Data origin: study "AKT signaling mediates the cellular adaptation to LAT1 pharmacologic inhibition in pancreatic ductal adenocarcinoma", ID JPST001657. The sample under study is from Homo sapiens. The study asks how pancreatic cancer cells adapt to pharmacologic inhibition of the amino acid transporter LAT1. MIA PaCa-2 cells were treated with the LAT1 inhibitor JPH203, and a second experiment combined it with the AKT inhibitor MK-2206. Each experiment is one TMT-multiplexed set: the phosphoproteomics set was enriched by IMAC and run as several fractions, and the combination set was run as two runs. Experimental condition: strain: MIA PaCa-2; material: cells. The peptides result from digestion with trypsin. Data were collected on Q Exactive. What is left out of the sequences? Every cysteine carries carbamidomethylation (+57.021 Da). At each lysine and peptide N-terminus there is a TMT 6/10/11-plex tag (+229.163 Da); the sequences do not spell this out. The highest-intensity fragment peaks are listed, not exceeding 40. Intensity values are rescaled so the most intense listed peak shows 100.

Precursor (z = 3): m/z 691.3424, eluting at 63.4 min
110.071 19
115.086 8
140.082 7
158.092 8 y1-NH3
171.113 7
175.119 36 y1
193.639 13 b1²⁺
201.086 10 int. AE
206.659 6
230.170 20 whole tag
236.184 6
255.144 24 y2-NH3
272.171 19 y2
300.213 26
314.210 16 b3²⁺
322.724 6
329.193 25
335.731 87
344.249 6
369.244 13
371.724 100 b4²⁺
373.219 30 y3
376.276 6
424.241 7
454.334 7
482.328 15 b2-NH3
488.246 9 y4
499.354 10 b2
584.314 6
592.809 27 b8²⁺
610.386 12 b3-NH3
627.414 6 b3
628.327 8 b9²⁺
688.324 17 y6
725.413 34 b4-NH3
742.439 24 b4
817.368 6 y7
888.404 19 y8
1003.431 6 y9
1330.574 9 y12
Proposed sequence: RIQDPTEDAEAEDTPR
Confidence: 99%
Molecular formula: C82[13C]4H139N24[15N]O34
Matched intensity: 66%
Cleavages seen: 12 of 15
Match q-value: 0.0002
Precursor neutral mass: 2071.005 Da
Order not fixed by the main ion series: P5-E7, A11-E12